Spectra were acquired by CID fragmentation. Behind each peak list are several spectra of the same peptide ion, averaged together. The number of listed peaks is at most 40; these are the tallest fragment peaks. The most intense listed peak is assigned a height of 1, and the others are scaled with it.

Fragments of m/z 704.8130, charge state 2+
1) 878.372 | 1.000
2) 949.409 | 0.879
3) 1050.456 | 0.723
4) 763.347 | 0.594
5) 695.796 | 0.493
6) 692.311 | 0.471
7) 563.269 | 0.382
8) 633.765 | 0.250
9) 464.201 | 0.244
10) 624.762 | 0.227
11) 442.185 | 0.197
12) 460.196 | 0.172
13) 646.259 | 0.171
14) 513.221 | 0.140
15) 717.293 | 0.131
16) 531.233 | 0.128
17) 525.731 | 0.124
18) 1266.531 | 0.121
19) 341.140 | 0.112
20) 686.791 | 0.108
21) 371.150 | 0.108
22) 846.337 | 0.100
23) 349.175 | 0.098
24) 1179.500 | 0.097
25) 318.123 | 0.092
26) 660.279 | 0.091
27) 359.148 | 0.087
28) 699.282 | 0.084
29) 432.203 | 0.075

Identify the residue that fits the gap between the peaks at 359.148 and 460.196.
Gap 101.048: threonine (T), residue mass 101.048.

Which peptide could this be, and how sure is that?
AASETADAEVDSSR, 0.99

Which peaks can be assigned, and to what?
318.123 = int. SET, 341.140 = b4-H2O, 349.175 = y3, 359.148 = b4, 432.203 = a5, 442.185 = b5-H2O, 460.196 = b5, 464.201 = y4, 513.221 = b6-H2O, 525.731 = y10 2+, 531.233 = b6, 563.269 = y5, 624.762 = y12-H2O 2+, 633.765 = y12 2+, 646.259 = b7, 660.279 = y13-H2O 2+, 692.311 = y6, 695.796 = prec-H2O 2+, 699.282 = b8-H2O, 717.293 = b8, 763.347 = y7, 846.337 = b9, 878.372 = y8, 949.409 = y9, 1050.456 = y10, 1179.500 = y11, 1266.531 = y12

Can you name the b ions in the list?
b4, b5, b6, b7, b8 and b9.

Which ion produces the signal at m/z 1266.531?
Ion y12 is the peak at m/z 1266.531: the last 12 residues (SETADAEVDSSR), charge 1+.

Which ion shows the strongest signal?
The ion at m/z 878.372 is y8, corresponding to the last 8 residues (DAEVDSSR), charge 1+.

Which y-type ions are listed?
y3, y4, y5, y6, y7, y8, y9, y10, y11 and y12.